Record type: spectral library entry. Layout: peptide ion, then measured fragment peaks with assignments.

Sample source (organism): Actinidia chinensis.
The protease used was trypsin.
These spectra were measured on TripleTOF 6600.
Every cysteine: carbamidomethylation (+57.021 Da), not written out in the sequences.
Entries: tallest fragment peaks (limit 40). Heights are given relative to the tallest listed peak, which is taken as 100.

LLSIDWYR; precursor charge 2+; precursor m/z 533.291
120.080 2
175.118 1 y1
199.181 32 a2
219.149 2
227.176 15 b2
247.145 2
263.138 6
296.198 2 b3-H2O
314.209 3 b3
338.183 1 y2
377.191 1
481.740 1
519.307 1
524.271 15
575.328 1
576.331 4
639.289 15 y4
689.417 1
690.424 2
752.373 8 y5
818.455 3
819.463 4
821.396 1 y6-H2O
839.406 100 y6
952.488 11 y7
966.535 1
Chance of being right: 0.99